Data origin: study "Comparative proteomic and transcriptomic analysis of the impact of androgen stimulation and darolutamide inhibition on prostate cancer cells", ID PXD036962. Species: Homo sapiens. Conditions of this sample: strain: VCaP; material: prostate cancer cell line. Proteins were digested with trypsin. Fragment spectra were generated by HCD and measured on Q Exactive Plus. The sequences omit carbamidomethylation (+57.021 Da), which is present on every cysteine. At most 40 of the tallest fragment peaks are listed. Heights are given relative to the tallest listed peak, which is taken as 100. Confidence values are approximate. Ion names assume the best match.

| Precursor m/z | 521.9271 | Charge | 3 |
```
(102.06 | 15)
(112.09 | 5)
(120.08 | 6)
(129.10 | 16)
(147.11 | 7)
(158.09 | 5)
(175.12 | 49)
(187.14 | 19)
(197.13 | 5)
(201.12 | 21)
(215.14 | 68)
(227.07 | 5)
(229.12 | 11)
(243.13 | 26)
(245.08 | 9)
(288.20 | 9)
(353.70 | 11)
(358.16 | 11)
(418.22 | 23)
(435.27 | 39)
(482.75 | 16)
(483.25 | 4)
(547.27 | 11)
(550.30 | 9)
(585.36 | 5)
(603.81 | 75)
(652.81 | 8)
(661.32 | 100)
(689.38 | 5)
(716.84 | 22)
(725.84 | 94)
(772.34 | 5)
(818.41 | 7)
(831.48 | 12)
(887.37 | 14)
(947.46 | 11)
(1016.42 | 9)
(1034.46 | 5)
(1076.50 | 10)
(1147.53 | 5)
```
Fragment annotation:
immonium E 102.06
immonium R-NH3 112.09
immonium F 120.08
y1-NH3 158.09
y1 175.12
internal DL-CO 201.12
a2 215.14
internal ED-H2O 227.07
internal DL 229.12
b2 243.13
internal ED 245.08
y2 288.20
y5++ 353.70
b3 358.16
y6++ 418.22
y3 435.27
y7++ 482.75
y8++ 547.27
y4 550.30
y9++ 603.81
y10-NH3++ 652.81
y10++ 661.32
y5-NH3 689.38
y11-H2O++ 716.84
y11++ 725.84
y6-NH3 818.41
y7-NH3 947.46
y8-NH3 1076.50
Sequence: IEDLEEERDFLR
Match confidence: 99%
PTMs: none; Molecular formula: C67H106N18O25; Backbone bonds with an ion: 11 of 11; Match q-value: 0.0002; Observed mass: 1562.759 Da; Residues the ladder does not order: none